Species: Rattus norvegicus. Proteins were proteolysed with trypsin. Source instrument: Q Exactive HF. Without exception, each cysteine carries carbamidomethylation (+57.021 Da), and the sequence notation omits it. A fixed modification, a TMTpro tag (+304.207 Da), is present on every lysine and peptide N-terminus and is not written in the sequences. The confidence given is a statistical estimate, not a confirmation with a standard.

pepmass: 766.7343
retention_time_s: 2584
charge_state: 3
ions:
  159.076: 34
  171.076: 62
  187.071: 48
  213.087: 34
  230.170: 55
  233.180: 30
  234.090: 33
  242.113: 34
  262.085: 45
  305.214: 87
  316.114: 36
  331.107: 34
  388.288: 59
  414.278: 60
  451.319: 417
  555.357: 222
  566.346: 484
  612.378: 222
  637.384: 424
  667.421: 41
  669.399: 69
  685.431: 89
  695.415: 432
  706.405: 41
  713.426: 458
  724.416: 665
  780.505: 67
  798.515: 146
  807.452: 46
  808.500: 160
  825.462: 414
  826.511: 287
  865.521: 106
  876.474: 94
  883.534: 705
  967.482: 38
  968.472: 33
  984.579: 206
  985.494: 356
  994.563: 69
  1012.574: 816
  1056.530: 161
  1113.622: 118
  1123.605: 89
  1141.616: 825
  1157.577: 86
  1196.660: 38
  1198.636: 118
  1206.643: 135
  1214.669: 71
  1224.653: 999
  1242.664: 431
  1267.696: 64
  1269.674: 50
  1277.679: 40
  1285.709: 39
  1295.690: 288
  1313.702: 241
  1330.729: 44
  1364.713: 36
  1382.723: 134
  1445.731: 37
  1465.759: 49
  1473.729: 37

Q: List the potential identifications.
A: HLGTLGEETACTSADK
Posterior probability: 0.99

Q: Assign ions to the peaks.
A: 159.076 GT internal | 187.071 GE internal | 234.090 CT-CO internal | 262.085 CT internal | 305.214 cleaved tag | 316.114 GEE internal | 414.278 a1 | 451.319 y1 | 555.357 b2 | 566.346 y2 | 612.378 b3 | 637.384 y3 | 685.431 a4 | 695.415 b4-H2O | 706.405 y4-H2O | 713.426 b4 | 724.416 y4 | 798.515 a5 | 807.452 y5-H2O | 808.500 b5-H2O | 825.462 y5 | 826.511 b5 | 865.521 b6-H2O | 883.534 b6 | 967.482 y6-H2O | 968.472 y6-NH3 | 984.579 a7 | 985.494 y6 | 994.563 b7-H2O | 1012.574 b7 | 1056.530 y7 | 1113.622 a8 | 1123.605 b8-H2O | 1141.616 b8 | 1157.577 y8 | 1214.669 a9 | 1224.653 b9-H2O | 1242.664 b9 | 1285.709 a10 | 1295.690 b10-H2O | 1313.702 b10 | 1445.731 a11 | 1473.729 b11

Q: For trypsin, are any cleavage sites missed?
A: Missed sites: 0.

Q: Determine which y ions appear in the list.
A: y1, y2, y3, y4, y5, y6, y7 and y8.

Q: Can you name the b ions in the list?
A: b2, b3, b4, b5, b6, b7, b8, b9, b10 and b11.